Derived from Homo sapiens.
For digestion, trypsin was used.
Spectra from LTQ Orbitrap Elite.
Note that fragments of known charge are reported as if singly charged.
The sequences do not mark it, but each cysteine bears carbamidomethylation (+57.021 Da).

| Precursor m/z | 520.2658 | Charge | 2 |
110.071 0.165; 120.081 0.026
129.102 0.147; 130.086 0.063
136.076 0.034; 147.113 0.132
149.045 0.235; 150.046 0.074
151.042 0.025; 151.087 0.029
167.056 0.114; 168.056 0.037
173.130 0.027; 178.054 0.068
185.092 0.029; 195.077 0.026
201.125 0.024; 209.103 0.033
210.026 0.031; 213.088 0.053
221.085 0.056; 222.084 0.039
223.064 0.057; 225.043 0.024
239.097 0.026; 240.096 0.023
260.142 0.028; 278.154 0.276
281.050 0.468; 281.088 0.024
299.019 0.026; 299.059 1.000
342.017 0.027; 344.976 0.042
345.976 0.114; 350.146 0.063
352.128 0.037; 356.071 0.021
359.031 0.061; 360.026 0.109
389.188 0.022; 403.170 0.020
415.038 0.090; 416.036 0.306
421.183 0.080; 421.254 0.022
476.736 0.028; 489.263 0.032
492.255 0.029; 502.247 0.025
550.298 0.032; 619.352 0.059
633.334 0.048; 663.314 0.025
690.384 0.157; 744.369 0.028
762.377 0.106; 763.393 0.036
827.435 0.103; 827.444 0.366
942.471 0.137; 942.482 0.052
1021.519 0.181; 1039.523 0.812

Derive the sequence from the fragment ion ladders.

With a charge of 2+, the precursor at m/z 520.2658 amounts to 1038.517 Da as a neutral molecule.

y series | from C-terminus | start H2O + H+ (19.018):
y1 147.113: +128.095 = K
y2 278.154: +131.041 = M
y? 619.352: +341.198 = an unassigned stretch
y? 690.384: +71.032 = A
y? 827.444: +137.060 = H
y? 942.471: +115.027 = D
From the end of the y ladder to the whole peptide (MH+): 97.05 = P

With a proton (1.007) as the starting point, the b ladder from the N-terminus reads:
b2 213.088: +212.081 = a gap consistent with D + P
b3 350.146: +137.058 = H
b4 421.183: +71.037 = A
b6 633.334: +212.151 = a gap consistent with L/I + V
b7 762.377: +129.043 = E
(MH+ - H2O) less the final b ion: 259.14 = a gap consistent with K + M

Putting the steps together: PDHA<gap 212.151>EMK. This is not a full sequence.

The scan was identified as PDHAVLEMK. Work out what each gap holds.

212.151 Da is VL, whose residues add up to 212.152.
The peptide's calculated mass is 1038.517 Da.

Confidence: very high
Peak annotations: immonium H 110.071, y1-18 129.102, y1-17 130.086, y1 147.113, a2 185.092, b2-18 195.077, b2 213.088, y2-18 260.142, y2 278.154, b3 350.146, y3-18 389.188, b4-18 403.170, b4 421.183, int(HAVL) 421.254, y5 619.352, b6 633.334, y6 690.384, b7-18 744.369, b7 762.377, y7 827.444, y8 942.471, p 1039.523